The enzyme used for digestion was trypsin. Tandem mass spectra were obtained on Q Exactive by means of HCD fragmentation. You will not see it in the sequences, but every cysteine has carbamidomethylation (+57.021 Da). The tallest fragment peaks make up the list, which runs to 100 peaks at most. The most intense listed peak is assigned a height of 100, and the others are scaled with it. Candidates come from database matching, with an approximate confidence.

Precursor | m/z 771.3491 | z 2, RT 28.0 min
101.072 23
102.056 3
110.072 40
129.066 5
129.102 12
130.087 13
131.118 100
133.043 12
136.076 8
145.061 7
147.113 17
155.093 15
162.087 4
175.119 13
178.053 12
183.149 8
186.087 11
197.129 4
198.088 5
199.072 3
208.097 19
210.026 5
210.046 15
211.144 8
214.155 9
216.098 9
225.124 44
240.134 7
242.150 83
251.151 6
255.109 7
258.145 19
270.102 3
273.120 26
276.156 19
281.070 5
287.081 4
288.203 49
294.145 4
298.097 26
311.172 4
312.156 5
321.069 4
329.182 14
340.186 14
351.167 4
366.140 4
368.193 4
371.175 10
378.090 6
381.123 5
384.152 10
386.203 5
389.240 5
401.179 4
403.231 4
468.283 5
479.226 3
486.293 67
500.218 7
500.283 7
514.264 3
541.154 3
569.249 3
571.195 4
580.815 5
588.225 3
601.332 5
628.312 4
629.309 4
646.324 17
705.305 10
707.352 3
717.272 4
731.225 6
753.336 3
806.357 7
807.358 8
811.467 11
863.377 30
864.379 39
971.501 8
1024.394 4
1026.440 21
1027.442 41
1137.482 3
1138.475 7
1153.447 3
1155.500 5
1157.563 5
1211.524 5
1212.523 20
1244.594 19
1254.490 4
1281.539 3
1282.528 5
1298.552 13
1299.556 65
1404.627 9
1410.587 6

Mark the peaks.
- E immonium, 102.056
- H immonium, 110.072
- C(cam) immonium, 133.043
- y1, 175.119
- a2, 270.102
- y2, 288.203
- b2, 298.097
- y3-17, 386.203
- y3, 403.231
- y4, 500.283
- b5, 571.195
- y5, 601.332
- b6, 731.225
- y7, 811.467
- y8, 971.501
- b9-18, 1024.394
- y10, 1157.563
- y11, 1244.594
- b11, 1254.490
- y12, 1404.627

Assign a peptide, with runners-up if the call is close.
HCSGECPITPDLR (99%)
Probably mixed in: LQSGQYGCCPLEK [z=2] - y1 147.113, b2 242.150, y2 276.156, b3 329.182, y3 389.240, y4 486.293, b5 514.264, y5 646.324, y6 806.357, y7 863.377, y8 1026.440, y10 1211.524, y11 1298.552